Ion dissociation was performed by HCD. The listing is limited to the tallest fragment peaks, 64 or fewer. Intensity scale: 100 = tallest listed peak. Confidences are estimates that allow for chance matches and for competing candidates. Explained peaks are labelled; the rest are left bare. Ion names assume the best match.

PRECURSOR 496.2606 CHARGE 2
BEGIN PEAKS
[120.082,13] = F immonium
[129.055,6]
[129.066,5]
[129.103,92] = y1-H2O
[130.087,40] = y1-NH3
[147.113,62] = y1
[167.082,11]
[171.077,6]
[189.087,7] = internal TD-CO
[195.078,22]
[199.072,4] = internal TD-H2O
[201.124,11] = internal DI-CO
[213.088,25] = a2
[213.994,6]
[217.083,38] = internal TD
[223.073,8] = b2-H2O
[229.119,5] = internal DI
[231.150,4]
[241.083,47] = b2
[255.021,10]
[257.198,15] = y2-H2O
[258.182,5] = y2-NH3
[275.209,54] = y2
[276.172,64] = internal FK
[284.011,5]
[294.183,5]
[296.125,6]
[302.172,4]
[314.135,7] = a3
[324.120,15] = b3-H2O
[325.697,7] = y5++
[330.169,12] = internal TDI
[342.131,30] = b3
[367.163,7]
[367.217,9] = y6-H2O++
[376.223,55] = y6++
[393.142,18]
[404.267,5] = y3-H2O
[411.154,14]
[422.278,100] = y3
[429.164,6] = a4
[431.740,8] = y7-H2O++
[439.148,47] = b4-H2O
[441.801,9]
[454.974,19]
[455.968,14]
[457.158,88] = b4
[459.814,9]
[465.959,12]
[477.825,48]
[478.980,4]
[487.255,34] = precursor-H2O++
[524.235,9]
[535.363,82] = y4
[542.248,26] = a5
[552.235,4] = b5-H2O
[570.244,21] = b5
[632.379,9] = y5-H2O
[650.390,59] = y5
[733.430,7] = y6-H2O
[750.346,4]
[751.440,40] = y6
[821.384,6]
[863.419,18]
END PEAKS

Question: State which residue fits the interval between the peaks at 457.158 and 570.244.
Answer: The distance between the peaks is 113.086, which fits the residue mass of leucine or isoleucine (L/I), 113.084.

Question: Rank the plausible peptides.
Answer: (pyro)-QETDIFKK
Chance of being right: 99%

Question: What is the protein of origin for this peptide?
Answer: 40S small subunit processome assembly factor 1 (FSAF1, Q8NDD1), residues 233 to 240.

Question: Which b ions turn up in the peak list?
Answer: b2, b3, b4 and b5.

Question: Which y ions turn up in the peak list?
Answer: y1, y2, y3, y4, y5 and y6.

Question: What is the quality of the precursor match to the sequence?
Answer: The mass error is +4.5 ppm, as the calculated m/z is 496.2584.